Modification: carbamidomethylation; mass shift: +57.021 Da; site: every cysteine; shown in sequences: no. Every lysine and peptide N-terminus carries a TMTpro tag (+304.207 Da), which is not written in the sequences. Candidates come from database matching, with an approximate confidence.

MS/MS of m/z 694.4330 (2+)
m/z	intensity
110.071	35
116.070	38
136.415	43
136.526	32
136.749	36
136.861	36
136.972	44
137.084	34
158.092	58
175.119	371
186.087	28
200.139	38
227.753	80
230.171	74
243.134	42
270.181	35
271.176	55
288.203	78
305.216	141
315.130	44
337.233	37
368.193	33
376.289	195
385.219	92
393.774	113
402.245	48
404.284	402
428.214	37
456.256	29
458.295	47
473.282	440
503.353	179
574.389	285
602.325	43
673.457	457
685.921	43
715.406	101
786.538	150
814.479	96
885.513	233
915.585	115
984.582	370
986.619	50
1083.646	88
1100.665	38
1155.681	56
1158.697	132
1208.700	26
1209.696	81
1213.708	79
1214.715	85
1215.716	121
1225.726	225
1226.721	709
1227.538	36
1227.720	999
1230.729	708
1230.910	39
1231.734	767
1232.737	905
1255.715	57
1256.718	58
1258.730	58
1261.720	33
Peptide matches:
* VVAVIEANIR | near certain
Mods: only the fixed ones
Chemical formula: C56[13C]7H111N15[15N]2O17
Share of listed intensity explained: 42%
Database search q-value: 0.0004
Organism: Homo sapiens
Neutral mass: 1386.851 Da
Residues whose order the peaks leave open: none
Peak identities:
158.092 → y1-NH3
175.119 → y1
270.181 → VAV internal
271.176 → y2-NH3
288.203 → y2
305.216 → intact tag
315.130 → EAN internal
376.289 → a1
385.219 → y3-NH3
402.245 → y3
404.284 → b1
428.214 → IEAN internal
456.256 → y4-NH3
473.282 → y4
503.353 → b2
574.389 → b3
602.325 → y5
673.457 → b4
685.921 → p-NH3²⁺
715.406 → y6
786.538 → b5
814.479 → y7
885.513 → y8
915.585 → b6
984.582 → y9
986.619 → b7
1083.646 → b8-NH3
1100.665 → b8

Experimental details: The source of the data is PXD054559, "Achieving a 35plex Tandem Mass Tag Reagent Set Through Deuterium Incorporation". Sampled organism(s): Homo sapiens. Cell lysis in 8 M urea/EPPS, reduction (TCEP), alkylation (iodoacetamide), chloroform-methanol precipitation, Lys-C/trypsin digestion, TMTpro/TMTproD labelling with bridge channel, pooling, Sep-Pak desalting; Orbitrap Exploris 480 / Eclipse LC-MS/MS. Experimental condition: material: cells. Protein digestion was performed with trypsin. Fragmentation type: HCD.